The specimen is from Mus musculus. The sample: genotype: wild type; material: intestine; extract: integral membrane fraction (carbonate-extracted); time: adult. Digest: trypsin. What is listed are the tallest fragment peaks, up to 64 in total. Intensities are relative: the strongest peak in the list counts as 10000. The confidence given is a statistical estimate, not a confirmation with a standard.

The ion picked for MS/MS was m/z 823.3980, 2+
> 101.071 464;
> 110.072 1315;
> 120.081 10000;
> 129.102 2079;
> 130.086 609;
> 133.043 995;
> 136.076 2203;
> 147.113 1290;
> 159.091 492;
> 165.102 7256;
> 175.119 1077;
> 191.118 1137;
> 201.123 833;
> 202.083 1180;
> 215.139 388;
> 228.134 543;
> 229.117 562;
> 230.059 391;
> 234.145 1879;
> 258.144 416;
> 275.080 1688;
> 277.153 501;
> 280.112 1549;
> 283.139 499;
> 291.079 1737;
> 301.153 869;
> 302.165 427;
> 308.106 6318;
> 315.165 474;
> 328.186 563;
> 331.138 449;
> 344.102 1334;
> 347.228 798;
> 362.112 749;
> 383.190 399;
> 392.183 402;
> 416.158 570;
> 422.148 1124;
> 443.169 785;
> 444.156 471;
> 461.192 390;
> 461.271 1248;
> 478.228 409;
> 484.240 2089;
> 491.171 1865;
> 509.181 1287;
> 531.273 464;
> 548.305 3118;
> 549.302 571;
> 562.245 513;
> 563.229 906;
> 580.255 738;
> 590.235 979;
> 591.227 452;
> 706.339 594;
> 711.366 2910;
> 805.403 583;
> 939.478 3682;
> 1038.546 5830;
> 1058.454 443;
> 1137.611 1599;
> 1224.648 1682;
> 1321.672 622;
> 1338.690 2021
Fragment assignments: 147.113 is y1 | 234.145 is y2 | 347.228 is y3 | 461.271 is y4 | 548.305 is y5 | 711.366 is y6 | 939.478 is y8 | 1038.546 is y9 | 1137.611 is y10 | 1224.648 is y11 | 1338.690 is y12 | 308.106 is b2 | 422.148 is b3 | 509.181 is b4 | 129.102 is y1-H2O | 130.086 is y1-NH3 | 531.273 is y5-NH3 | 1321.672 is y12-NH3 | 491.171 is b4-H2O | 590.235 is b5-H2O | 591.227 is b5-NH3 | 280.112 is a2 | 201.123 is internal LS | 202.083 is internal NS | 228.134 is internal NL | 229.117 is internal DL | 275.080 is internal C(+57.02)N | 277.153 is internal LY | 283.139 is internal NSV-H2O | 301.153 is internal NSV | 315.165 is internal SNL | 328.186 is internal VDL | 344.102 is internal C(+57.02)NS-H2O | 362.112 is internal C(+57.02)NS | 392.183 is internal DLY | 478.228 is internal LYSN | 120.081 is Imm-F | 133.043 is Imm-C(cam) | 136.076 is Imm-Y
Ranking:
  FC(+57.02)NSVVDLYSNLSK (0.99)
PTMs: carbamidomethylation on C2
Molecular formula: C72H112N18O24S
Share of listed intensity explained: 73%
Cleavages seen: 11 of 13
Protein match: ATP-binding cassette sub-family D member 3 (Abcd3, P55096)
Residues: 196-209
Protein's organism: Mus musculus
Order not fixed by the main ion series: F1-C2, D7-L8